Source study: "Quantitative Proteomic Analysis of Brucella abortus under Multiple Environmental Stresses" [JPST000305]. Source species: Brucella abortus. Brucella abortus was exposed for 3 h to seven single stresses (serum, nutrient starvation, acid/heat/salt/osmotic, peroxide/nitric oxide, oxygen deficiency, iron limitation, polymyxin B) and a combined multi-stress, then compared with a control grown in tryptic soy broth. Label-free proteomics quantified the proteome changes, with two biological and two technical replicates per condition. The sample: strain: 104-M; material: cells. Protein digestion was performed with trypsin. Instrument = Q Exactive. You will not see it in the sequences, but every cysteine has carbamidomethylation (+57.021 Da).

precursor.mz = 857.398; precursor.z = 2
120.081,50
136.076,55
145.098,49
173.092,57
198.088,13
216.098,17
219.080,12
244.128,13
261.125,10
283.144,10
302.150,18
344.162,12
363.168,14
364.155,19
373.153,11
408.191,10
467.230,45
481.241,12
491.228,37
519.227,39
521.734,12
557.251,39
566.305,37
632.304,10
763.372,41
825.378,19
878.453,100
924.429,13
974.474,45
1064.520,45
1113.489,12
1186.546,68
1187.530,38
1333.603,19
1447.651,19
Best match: TAADTFRPNPDFNTF - confident
Modifications: none | Monoisotopic mass: 1712.7794 Da | Cleavages seen: 7 of 14 | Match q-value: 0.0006 | Measured neutral mass: 1712.781 Da | Specificity: one end was not made by the enzyme
Marked peaks: 120.081 is Imm-F; 145.098 is a2; 173.092 is b2; 244.128 is b3; 363.168 is y3-H2O; 364.155 is y3-NH3; 763.372 is b7; 974.474 is b9; 1186.546 is b11; 1333.603 is b12; 1447.651 is b13